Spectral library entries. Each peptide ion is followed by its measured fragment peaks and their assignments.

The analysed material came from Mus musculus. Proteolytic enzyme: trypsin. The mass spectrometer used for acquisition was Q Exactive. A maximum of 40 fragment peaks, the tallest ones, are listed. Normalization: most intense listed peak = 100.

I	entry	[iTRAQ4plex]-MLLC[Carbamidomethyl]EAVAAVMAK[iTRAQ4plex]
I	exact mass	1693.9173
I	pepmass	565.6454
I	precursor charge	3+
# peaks
	102.055:7 (immonium E)
	110.071:6
	120.081:25
	133.043:5 (immonium C(cam))
	136.076:6
	143.118:8 (AV-CO internal)
	145.108:8 (cleaved tag)
	159.092:5
	171.113:6 (AV internal)
	201.123:5
	203.121:6
	242.150:9 (AVA internal)
	290.080:6 (C[Carbamidomethyl]E internal)
	291.215:50 (y1)
	298.118:6
	331.678:7
	350.694:8
	362.252:68 (y2)
	389.234:13 (b2)
	396.199:14
	430.242:7
	431.717:23
	481.252:13
	493.292:78 (y3)
	502.318:35 (b3)
	571.339:15
	592.361:33 (y4)
	662.348:19 (b4)
	663.400:25 (y5)
	700.382:7
	723.351:7
	734.436:24 (y6)
	773.415:20
	791.391:68 (b5)
	805.355:7
	860.425:6
	861.426:6
	862.428:100 (b6)
	961.497:21 (b7)
	1032.534:13 (b8)
//
Confidence: high

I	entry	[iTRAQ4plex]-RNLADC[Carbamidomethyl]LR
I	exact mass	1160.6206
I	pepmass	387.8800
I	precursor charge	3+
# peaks
	112.087:9 (immonium R-NH3)
	133.043:11 (immonium C(cam))
	137.111:13
	145.108:20 (cleaved tag)
	151.109:15 (b1^2+)
	156.113:13
	158.093:27 (y1-NH3)
	175.119:100 (y1)
	188.151:9
	194.133:56
	208.130:40 (b2^2+)
	212.103:23 (y5^3+)
	216.146:8
	246.127:14
	250.675:38
	264.672:10 (b3^2+)
	271.177:32 (y2-NH3)
	276.065:10 (DC[Carbamidomethyl] internal)
	284.184:8
	286.194:14
	288.203:30 (y2)
	291.215:12
	300.191:8 (b4^2+)
	315.203:10
	343.198:9
	346.221:10
	356.205:8
	357.704:34 (b5^2+)
	374.216:62
	398.227:29 (b2-NH3)
	415.253:9 (b2)
	448.234:34 (y3)
	459.305:9
	487.300:21
	511.311:10 (b3-NH3)
	559.356:38
	563.261:24 (y4)
	630.394:94
	634.298:14 (y5)
	714.403:12 (b5)
//
Confidence: high

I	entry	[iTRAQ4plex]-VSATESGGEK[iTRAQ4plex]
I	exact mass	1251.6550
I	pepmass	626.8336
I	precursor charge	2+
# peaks
	110.071:15
	136.062:30
	145.108:76 (cleaved tag)
	145.113:19
	175.118:28
	178.210:10
	216.182:33 (a1)
	228.183:10
	244.178:31 (b1)
	291.215:91 (y1)
	322.213:22
	331.210:28 (b2)
	355.207:24
	374.252:16 (a3)
	384.238:10 (b3-H2O)
	402.247:43 (b3)
	477.278:29 (y3)
	485.284:18 (b4-H2O)
	503.297:10 (b4)
	511.960:13
	534.300:50 (y4)
	605.330:16
	617.329:10
	617.831:13 (precursor-H2O^2+)
	621.333:75 (y5)
	632.336:17 (b5)
	719.383:11
	732.363:9 (y6-H2O)
	750.375:28 (y6)
	851.424:54 (y7)
	865.404:9
	922.464:32 (y8)
	949.478:12
	991.483:18 (y9-H2O)
	1009.493:100 (y9)
	1020.511:20
	1046.525:10
	1090.552:17
	1107.537:43
	1108.556:90
//
Confidence: high